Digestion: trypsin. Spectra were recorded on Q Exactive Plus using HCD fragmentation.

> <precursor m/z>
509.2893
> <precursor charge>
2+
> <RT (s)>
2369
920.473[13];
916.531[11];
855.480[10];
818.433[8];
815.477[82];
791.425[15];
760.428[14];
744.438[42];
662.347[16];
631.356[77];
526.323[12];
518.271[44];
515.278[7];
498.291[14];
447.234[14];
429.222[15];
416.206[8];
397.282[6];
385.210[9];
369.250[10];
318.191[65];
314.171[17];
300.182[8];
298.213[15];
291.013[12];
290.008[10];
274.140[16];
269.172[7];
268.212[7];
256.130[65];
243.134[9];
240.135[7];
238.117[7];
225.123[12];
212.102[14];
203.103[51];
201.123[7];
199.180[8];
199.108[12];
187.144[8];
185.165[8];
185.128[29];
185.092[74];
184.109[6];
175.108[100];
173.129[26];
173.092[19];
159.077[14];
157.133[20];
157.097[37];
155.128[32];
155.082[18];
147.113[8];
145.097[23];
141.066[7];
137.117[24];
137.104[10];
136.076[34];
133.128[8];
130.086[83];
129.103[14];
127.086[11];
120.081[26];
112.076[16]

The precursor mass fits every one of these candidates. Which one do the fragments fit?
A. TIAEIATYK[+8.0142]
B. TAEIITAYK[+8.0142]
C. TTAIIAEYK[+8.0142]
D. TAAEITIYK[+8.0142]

Candidate C: TTAIIAEYK[+8.0142].

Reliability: near certain, 99%
Identified fragments: 155.128 -> y1, 318.191 -> y2, 447.234 -> y3, 518.271 -> y4, 631.356 -> y5, 744.438 -> y6, 815.477 -> y7, 916.531 -> y8, 203.103 -> b2, 274.140 -> b3, 137.117 -> y1-H2O, 300.182 -> y2-H2O, 429.222 -> y3-H2O, 185.092 -> b2-H2O, 256.130 -> b3-H2O, 175.108 -> a2, 145.097 -> int TA-CO, 155.082 -> int TA-H2O, 157.133 -> int AI-CO, 173.092 -> int TA, 185.128 -> int AI, 298.213 -> int AII, 314.171 -> int IAE, 369.250 -> int AIIA, 136.076 -> imm Y